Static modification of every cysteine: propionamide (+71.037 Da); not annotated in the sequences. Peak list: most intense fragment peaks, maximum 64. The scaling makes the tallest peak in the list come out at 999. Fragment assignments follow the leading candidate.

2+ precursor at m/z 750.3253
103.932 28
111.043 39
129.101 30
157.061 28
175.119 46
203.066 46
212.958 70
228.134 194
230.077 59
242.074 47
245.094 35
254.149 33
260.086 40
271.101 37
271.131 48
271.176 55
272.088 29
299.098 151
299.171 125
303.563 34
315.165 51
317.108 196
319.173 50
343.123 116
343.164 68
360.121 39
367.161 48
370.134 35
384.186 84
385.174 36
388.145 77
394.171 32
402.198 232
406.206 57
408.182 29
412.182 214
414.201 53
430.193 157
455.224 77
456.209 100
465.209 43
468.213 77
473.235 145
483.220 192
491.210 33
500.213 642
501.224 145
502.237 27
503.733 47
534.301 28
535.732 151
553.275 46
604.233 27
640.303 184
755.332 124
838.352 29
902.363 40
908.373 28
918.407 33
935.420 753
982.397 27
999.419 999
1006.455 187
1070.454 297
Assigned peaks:
  175.119 y1
  319.173 y3
  406.206 y4
  553.275 y5
  640.303 y6
  755.332 y7
  902.363 y8
  999.419 y9
  500.213 y9^2
  1070.454 y10
  535.732 y10^2
  203.066 b2
  260.086 b3
  317.108 b4
  430.193 b5
  501.224 b6
  935.420 y9-CH4SO
  982.397 y9-NH3
  468.213 y9-CH4SO^2
  491.210 y9-H2O^2
  1006.455 y10-CH4SO
  503.733 y10-CH4SO^2
  242.074 b3-H2O
  299.098 b4-H2O
  412.182 b5-H2O
  483.220 b6-H2O
  402.198 a5
  473.235 a6
  228.134 internal-GGL
  230.077 internal-DGG
  245.094 internal-PM[Oxidation]
  299.171 internal-GGLA
  343.164 internal-DGGL
  360.121 internal-PM[Oxidation]D
Ranking: {"SDGGLAPM[Oxidation]DSFSGSR": 0.99}
Calculated monoisotopic mass: 1498.6358 Da
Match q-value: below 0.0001
Protein match: 5-oxoprolinase (OPLAH, Q75WB5)
Organism: Bos taurus

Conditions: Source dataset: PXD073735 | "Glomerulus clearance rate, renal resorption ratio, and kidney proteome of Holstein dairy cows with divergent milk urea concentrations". Taxon: Bos taurus. Sample details: strain: German Holstein; material: kidney cortex and medulla; medium: total mixed ration, 15% crude protein. Cleaved with trypsin. Mass spectrometer used: Q Exactive HF.